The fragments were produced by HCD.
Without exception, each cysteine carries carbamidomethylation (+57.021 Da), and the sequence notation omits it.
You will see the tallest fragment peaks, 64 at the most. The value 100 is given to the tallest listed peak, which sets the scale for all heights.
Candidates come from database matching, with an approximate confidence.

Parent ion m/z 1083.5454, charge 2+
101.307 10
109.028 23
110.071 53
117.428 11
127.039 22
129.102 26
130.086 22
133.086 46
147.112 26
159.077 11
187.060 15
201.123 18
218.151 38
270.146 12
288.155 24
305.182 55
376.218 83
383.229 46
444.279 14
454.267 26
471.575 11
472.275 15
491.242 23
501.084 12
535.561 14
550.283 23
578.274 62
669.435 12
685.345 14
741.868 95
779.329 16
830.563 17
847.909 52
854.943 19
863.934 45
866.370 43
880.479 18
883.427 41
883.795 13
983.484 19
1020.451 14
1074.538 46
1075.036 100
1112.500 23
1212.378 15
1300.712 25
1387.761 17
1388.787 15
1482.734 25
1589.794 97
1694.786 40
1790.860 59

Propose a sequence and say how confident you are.
- SLSLAPDTRLFVSGACDASAK | 99%

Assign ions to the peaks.
1075.036 is precursor-NH3 2+, 741.868 is y14 2+, 376.218 is y4, 1790.860 is b17, 305.182 is y3, 847.909 is y16 2+, 383.229 is b4-H2O, 1074.538 is precursor-H2O 2+, 866.370 is y9, 883.427 is y17 2+, 218.151 is y2, 147.112 is y1, 454.267 is b5-H2O, 129.102 is y1-H2O, 1300.712 is b12, 1482.734 is y14, 288.155 is b3, 1112.500 is y11, 491.242 is y5, 130.086 is y1-NH3, 983.484 is y19 2+, 201.123 is b2, 1387.761 is b13, 779.329 is y8, 472.275 is b5, 444.279 is a5, 270.146 is b3-H2O, 159.077 is int AS